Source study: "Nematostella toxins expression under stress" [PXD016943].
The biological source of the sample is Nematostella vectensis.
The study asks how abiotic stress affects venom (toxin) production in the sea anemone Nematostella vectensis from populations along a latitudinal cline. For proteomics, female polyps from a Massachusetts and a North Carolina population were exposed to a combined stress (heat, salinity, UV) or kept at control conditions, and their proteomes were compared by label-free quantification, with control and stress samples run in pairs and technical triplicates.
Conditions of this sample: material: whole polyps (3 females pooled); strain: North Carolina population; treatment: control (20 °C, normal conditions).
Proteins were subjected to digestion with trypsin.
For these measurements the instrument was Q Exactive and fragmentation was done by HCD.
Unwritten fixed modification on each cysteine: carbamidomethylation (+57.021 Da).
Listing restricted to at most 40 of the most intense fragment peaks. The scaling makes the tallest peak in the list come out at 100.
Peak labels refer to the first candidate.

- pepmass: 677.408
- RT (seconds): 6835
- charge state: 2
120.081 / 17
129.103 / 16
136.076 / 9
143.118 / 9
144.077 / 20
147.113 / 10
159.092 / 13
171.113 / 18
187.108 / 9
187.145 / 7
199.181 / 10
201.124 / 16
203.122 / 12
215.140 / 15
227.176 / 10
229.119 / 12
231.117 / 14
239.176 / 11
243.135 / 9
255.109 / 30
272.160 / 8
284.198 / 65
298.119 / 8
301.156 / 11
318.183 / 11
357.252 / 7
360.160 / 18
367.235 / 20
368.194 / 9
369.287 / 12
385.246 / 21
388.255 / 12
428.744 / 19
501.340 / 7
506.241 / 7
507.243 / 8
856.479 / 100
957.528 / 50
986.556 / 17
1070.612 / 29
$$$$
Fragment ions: 129.103 is y1-H2O; 143.118 is a2; 147.113 is y1; 171.113 is b2; 187.145 is int(LT-CO); 199.181 is int(IL-CO); 201.124 is y2-NH3; 215.140 is int(LT); 227.176 is int(IL); 243.135 is int(EL); 284.198 is b3; 385.246 is int(GILT); 388.255 is y4; 428.744 is y8^2; 501.340 is y5; 856.479 is y8; 957.528 is y9; 1070.612 is y10
Putative IDs:
#1 LGILTPEELGLAK, high
PTMs: none | Theoretical neutral mass: 1352.7915 Da | Explained intensity: 60% | Bond coverage: 7 of 12 | Taxon: Nematostella vectensis | Measured neutral mass: 1352.801 Da | Cleavage: one end was not made by the enzyme